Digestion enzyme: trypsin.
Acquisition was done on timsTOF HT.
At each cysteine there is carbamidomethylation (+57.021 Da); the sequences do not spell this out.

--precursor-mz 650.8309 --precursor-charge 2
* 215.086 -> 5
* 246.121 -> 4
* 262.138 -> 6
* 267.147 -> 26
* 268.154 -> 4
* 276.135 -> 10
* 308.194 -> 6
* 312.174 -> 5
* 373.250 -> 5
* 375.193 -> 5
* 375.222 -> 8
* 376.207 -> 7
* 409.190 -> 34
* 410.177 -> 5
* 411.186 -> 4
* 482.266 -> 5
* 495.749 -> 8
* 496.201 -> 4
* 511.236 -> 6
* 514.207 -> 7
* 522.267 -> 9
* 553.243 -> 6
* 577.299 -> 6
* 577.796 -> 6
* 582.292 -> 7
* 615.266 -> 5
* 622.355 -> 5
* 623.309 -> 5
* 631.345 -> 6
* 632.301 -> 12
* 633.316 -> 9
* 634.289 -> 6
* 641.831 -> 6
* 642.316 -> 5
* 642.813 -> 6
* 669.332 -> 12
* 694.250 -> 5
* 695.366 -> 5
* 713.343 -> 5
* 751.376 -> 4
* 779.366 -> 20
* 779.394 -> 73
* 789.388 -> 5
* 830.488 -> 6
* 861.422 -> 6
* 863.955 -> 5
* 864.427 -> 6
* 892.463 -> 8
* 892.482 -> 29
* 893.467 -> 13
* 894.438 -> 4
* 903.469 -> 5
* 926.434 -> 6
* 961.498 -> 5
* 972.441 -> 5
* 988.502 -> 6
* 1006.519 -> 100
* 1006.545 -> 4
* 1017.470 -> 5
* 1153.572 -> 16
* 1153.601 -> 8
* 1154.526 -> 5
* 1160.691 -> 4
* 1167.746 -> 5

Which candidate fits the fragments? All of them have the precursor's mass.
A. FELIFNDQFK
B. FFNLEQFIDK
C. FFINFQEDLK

Best fit: B
Ion types: b and y; matched: 2 for A, 11 for B and 8 for C.

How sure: very strong, 99%
What each peak is:
262.138,y2
267.147,a2
276.135,QF internal
375.222,y3
409.190,b3
522.267,b4
577.299,y9++
577.796,y9++ iso1
633.316,y5-NH3
634.289,b5-NH3
641.831,p-H2O++
642.316,p-NH3++
642.813,p-NH3++ iso1
751.376,a6
779.366,b6
779.394,y6
892.482,y7
926.434,b7
988.502,y8-H2O
1006.519,y8
1153.601,y9